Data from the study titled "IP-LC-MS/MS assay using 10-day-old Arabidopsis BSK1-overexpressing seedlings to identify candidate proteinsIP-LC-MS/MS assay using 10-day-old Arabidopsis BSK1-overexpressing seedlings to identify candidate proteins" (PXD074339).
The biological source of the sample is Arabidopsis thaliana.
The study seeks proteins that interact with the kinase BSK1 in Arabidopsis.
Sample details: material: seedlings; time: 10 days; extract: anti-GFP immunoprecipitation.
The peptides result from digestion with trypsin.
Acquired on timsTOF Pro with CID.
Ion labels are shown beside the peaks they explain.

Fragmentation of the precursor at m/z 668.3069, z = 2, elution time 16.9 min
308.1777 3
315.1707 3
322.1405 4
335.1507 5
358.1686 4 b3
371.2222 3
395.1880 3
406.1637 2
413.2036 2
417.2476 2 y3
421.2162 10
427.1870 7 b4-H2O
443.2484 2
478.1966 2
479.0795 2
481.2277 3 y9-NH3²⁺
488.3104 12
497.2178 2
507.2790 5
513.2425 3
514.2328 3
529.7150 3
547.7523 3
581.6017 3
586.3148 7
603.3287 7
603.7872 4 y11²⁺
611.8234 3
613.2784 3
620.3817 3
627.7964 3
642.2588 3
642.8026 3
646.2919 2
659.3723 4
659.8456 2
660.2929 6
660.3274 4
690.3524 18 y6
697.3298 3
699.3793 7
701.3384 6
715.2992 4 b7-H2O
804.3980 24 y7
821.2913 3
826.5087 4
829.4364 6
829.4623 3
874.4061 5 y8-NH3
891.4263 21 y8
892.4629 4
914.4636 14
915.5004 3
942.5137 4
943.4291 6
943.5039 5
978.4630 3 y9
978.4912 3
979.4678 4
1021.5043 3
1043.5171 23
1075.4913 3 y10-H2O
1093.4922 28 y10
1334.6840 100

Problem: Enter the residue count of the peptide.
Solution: Residue count: 12.

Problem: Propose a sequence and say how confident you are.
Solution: {"ELDSSNSDAIER": "secure, 99%"}

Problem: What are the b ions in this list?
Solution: b3.

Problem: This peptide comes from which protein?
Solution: Beta carbonic anhydrase 4 (BCA4, Q94CE4), residues 62 to 73; the same sequence is also encoded elsewhere (other genes: 3).